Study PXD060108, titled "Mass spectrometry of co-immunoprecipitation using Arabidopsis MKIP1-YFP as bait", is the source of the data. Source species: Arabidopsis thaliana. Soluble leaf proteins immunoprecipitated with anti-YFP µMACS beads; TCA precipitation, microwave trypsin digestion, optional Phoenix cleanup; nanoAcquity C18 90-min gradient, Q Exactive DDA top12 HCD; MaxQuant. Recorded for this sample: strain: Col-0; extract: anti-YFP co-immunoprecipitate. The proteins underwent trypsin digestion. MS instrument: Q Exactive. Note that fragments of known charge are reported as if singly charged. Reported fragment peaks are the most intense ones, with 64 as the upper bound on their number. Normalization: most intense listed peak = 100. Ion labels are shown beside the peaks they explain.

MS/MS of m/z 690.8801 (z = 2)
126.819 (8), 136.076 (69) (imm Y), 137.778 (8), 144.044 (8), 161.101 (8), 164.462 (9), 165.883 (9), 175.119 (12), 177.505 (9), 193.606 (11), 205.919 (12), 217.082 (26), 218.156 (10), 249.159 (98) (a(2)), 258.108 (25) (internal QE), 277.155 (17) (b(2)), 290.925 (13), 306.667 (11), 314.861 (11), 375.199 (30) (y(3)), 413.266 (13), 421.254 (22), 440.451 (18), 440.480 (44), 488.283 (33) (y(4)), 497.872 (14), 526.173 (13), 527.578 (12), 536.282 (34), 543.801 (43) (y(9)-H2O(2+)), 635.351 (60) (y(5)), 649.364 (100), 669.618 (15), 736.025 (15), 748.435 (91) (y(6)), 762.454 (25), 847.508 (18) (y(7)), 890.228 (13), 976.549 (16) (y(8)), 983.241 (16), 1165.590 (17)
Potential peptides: {"YLQEVLFLNNK": "confident, 99%"}
Formula: C65H101N15O18
Calculated monoisotopic mass: 1379.7449 Da
Precursor mass error: +0.5 ppm
Share of listed intensity explained: 48%
Backbone bonds with an ion: 7 of 10
Order not shown by the fragments: Y1-L2, N9-K11